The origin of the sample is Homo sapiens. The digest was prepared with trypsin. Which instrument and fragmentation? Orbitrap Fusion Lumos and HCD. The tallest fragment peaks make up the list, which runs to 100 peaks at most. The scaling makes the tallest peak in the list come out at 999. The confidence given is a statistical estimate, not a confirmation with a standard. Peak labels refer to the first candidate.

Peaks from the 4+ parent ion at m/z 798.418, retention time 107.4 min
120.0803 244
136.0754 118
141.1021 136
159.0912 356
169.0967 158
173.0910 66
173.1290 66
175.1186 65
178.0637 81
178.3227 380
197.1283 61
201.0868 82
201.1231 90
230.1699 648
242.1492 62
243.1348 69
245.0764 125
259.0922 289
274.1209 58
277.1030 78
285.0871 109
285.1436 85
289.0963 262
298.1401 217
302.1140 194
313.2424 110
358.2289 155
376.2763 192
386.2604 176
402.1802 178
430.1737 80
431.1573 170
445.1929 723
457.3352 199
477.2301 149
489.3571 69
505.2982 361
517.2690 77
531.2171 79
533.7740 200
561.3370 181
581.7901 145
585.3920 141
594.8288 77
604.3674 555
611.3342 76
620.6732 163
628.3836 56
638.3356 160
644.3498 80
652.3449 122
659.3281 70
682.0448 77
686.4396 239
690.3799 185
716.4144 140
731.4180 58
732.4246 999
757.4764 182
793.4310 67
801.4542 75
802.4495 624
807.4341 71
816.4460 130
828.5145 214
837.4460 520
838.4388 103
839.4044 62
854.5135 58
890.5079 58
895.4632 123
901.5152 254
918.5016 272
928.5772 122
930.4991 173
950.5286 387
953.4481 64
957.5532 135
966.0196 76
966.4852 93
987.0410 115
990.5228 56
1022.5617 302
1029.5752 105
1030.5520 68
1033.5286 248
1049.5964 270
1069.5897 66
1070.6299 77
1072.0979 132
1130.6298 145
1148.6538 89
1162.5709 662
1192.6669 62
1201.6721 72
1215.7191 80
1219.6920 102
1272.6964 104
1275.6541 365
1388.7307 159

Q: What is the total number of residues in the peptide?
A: Residue count: 23.

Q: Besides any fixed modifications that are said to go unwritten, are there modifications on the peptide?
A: Yes. To report: a TMT 6/10/11-plex tag on the N-terminus, carbamidomethylation on C10 and a TMT 6/10/11-plex tag on K19.

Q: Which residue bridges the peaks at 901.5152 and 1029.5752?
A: Observed difference: 128.0600. Matching residue: glutamine (Q). Residue mass: 128.0586.

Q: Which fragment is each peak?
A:
  277.1030 y2 +EE
  445.1929 y4 +PA
  802.4495 y5 +K[+229.1629]
  901.5152 y6 +V
  1029.5752 y7 +Q
  1130.6298 y8 +T
  1201.6721 y9 +A
  1272.6964 y10 +A
  358.2289 b1 +[+229.1629]-Q
  505.2982 b2 +F
  604.3674 b3 +V
  732.4246 b4 +Q
  918.5016 b5 +W
  1033.5286 b6 +D
  1162.5709 b7 +E
  1275.6541 b8 +L
  1388.7307 b9 +L
  259.0922 y2-H2O
  890.5079 a5
  298.1401 int(PAE)
  402.1802 int(LC[+57.0215]Q)
  430.1737 int(QWD)
  431.1573 int(WDE)
  585.3920 int(QVK[+229.1629])
  686.4396 int(TQVK[+229.1629])
  120.0803 immonium F
  159.0912 immonium W
  230.1699 tag ion

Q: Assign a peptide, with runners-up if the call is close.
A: {"[+229.1629]-QFVQWDELLC[+57.0215]QLEAATQVK[+229.1629]PAEE": "high"}

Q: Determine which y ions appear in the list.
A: y2, y4, y5, y6, y7, y8, y9 and y10.

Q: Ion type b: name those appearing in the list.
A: b1, b2, b3, b4, b5, b6, b7, b8 and b9.